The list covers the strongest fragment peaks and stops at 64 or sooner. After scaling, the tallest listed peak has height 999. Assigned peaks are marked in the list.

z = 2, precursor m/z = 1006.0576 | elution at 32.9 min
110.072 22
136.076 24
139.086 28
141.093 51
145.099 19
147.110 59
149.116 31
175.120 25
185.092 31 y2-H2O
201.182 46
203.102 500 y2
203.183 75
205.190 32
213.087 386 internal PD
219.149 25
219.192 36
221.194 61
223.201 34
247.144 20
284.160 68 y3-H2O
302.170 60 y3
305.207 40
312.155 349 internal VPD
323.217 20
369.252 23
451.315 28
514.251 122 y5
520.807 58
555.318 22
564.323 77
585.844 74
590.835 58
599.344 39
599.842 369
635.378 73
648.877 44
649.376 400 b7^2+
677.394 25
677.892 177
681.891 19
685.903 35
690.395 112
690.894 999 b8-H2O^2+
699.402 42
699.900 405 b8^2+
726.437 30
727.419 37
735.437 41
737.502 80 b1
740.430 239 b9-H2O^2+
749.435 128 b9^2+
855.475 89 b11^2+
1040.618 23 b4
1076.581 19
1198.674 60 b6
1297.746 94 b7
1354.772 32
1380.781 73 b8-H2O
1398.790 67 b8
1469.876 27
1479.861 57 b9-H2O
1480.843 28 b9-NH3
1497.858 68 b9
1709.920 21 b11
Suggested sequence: (itraq8)-K(itraq8)SSESAVTVPDVPS, confident
Mods: an iTRAQ 8-plex tag on the N-terminus and an iTRAQ 8-plex tag on K1 | Elemental formula: C73[13C]14H147N21[15N]2O30 | Theoretical neutral mass: 2010.1095 Da | Precursor mass error: -4.4 ppm | Bond coverage: 8 of 13 | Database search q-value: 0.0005 | Observed mass: 2010.101 Da | Specificity: one end was not made by the enzyme

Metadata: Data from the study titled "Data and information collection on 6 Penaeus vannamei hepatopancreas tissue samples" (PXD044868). Organism(s): Penaeus vannamei. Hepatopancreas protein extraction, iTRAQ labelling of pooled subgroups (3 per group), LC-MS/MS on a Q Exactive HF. The sample: material: hepatopancreas; treatment: white spot syndrome virus infection; time: 12 h post infection. Digest: trypsin. Measured on Q Exactive HF.